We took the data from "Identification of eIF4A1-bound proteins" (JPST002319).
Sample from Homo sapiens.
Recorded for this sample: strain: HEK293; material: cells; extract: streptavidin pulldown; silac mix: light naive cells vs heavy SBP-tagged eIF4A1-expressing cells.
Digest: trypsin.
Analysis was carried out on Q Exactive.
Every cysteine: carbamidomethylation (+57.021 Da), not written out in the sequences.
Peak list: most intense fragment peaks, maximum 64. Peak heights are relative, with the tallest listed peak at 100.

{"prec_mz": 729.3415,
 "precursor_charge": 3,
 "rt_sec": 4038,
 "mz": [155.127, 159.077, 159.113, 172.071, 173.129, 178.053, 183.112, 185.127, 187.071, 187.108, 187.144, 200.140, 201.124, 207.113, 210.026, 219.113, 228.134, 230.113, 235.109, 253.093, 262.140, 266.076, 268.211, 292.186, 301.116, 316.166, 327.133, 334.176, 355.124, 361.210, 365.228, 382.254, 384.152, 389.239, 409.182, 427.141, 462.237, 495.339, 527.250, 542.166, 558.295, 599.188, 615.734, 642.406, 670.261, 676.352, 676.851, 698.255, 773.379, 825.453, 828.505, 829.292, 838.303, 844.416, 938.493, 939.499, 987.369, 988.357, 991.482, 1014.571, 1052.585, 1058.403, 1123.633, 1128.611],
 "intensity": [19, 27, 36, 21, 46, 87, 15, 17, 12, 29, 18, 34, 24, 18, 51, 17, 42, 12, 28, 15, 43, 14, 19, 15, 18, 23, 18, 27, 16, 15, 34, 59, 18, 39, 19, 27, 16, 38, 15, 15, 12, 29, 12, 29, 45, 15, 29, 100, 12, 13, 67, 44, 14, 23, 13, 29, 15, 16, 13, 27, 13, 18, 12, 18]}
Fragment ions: 155.127 -> y1 +K[Label:13C(6)15N(2)], 268.211 -> y2 +I, 382.254 -> y3 +N, 495.339 -> y4 +I, 642.406 -> y5 +F, 828.505 -> y7 +VS, 1014.571 -> y9 +GE, 1128.611 -> y10 +N, 427.141 -> b3 +CEH, 542.166 -> b4 +D, 599.188 -> b5 +G, 698.255 -> b6 +V, 829.292 -> b7 +M, 987.369 -> b9 +TG, 1058.403 -> b10 +A, 670.261 -> a6, 230.113 -> internal TGA, 301.116 -> internal NGE, 316.166 -> internal VSF-H2O, 334.176 -> internal VSF, 409.182 -> internal HDGV, 462.237 -> internal SFIN
Shortlist:
#1 CEHDGVMTGANGEVSFINIK[Label:13C(6)15N(2)] | very strong
Formula: C85[13C]6H144N24[15N]2O32S2 | Monoisotopic mass: 2185.0023 Da | Mass error: +0.2 ppm | Intensity explained: 41% | Source protein: Eukaryotic translation initiation factor 3 subunit D (EIF3D, O15371) | Location: 375-394 | Protein's organism: Homo sapiens | Stretches of unproven order: C1-H3, T8-G9, G12-E13, V14-S15